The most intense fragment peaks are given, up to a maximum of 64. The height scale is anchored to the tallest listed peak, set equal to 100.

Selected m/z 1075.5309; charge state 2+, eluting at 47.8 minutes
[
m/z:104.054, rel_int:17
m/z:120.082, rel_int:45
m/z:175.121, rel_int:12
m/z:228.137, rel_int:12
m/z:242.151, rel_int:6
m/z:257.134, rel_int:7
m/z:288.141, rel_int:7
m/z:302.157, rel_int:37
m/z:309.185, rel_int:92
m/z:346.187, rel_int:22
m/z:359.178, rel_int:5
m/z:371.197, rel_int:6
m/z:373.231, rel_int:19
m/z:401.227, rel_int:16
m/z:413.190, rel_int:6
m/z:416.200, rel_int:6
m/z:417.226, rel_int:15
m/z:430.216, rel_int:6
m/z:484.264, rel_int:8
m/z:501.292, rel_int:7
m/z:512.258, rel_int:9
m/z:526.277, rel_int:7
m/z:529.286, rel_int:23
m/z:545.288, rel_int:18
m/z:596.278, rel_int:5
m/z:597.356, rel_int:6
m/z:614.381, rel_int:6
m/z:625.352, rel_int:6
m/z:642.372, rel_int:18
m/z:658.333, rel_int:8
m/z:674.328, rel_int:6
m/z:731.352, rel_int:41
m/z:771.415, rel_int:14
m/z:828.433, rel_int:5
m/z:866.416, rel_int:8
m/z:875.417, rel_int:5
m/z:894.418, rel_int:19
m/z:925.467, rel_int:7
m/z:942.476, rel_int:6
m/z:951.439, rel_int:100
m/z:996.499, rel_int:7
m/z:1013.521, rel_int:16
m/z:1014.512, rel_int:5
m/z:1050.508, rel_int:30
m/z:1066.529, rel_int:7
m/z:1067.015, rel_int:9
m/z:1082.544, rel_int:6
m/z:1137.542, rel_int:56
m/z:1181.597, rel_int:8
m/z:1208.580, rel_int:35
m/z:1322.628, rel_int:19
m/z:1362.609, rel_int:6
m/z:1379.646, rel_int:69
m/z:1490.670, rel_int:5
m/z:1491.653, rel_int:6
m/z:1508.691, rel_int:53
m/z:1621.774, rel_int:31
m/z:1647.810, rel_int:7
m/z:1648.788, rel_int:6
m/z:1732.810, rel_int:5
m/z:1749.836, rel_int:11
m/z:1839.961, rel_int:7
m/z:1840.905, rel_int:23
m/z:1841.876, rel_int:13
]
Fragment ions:
y1+ +R: 175.121
y3+ +GN: 346.187
y4+ +A: 417.226
y5+ +Q: 545.288
y6+ +E: 674.328
y7+ +G: 731.352
y8+ +Y: 894.418
y9+ +G: 951.439
y10+ +V: 1050.508
y11+ +S: 1137.542
y12+ +A: 1208.580
y13+ +N: 1322.628
y14+ +G: 1379.646
y15+ +E: 1508.691
y16+ +L: 1621.774
y17+ +Q: 1749.836
y17++: 875.417
b3+ +LGM: 302.157
b4+ +V: 401.227
b5+ +Q: 529.286
b6+ +L: 642.372
b7+ +E: 771.415
b8+ +G: 828.433
b9+ +N: 942.476
b10+ +A: 1013.521
y12-NH3++: 596.278
y14-NH3+: 1362.609
y15-H2O+: 1490.670
y15-NH3+: 1491.653
y17-NH3+: 1732.810
y17-H2O++: 866.416
b5-NH3+: 512.258
b10-NH3+: 996.499
b11-H2O+: 1082.544
a4+: 373.231
a5+: 501.292
a6+: 614.381
precursor-H2O++: 1066.529
precursor-NH3++: 1067.015
int(VQ): 228.137
int(QL): 242.151
int(GMV): 288.141
int(MVQ): 359.178
int(QLE): 371.197
int(GMVQ): 416.200
immonium M: 104.054
Best hit: LGMVQLEGNASVGYGEQAGNR
Conf.: very high
Modified residues: none
Chemical formula: C89H144N28O32S
Calculated mass: 2149.0222 Da
Matched intensity: 76%
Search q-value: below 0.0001
Protein match: ATP-dependent zinc metalloprotease FtsH (ftsH, A0AB35G1V3)
Species: Leuconostoc gelidum
Measured neutral mass: 2149.047 Da

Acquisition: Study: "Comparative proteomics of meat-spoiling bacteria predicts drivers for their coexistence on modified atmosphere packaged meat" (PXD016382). Conditions of this sample: material: bacterial cells; medium: meat simulation medium; time: exponential growth phase. Digestion enzyme: trypsin. For these measurements the instrument was Q Exactive HF-X and fragmentation was done by HCD.